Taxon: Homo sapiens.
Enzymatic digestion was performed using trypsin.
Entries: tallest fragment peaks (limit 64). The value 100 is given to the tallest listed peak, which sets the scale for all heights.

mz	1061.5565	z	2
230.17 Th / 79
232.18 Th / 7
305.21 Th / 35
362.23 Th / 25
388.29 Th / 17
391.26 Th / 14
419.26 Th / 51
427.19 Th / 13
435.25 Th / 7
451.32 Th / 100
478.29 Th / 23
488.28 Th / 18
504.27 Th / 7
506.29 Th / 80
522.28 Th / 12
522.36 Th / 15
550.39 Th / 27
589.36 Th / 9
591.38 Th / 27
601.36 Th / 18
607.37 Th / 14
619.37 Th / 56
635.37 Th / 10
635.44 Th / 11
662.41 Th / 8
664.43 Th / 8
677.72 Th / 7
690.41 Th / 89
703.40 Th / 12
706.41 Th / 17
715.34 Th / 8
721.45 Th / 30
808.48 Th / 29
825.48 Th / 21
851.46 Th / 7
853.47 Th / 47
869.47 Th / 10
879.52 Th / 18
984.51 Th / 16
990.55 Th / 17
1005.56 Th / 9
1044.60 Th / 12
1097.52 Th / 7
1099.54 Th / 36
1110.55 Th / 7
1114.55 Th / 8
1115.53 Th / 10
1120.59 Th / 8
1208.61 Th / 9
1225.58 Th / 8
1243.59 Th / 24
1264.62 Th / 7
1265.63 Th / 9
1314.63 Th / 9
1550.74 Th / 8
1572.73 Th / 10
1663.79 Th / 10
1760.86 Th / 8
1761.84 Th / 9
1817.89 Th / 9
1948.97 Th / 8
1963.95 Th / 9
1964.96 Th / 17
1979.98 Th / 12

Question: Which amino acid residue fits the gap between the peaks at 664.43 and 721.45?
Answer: The gap equals 57.02 and corresponds to glycine (G), which has a residue mass of 57.02.

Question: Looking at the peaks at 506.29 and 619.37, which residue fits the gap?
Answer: A residue mass of 113.08, that of leucine or isoleucine (L/I), matches the observed gap of 113.08.

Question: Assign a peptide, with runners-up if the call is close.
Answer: (+304.21)-NSIAYM(+15.99)DQASGNVK(+304.21)
Assignment confidence: confident, 99%
Also possible: n/a

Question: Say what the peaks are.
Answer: 305.21 is tag ion, 391.26 is a1, 419.26 is b1, 451.32 is y1, 478.29 is a2, 488.28 is b2-H2O, 506.29 is b2, 550.39 is y2, 591.38 is a3, 601.36 is b3-H2O, 619.37 is b3, 662.41 is a4, 664.43 is y3, 690.41 is b4, 721.45 is y4, 808.48 is y5, 825.48 is a5, 853.47 is b5, 879.52 is y6, 990.55 is y7-NH3, 1097.52 is b7-H2O, 1115.53 is b7, 1225.58 is b8-H2O, 1243.59 is b8, 1314.63 is b9, 1572.73 is b12

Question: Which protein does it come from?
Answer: Collagen alpha-1(III) chain (COL3A1, P02461), residues 1374 to 1387.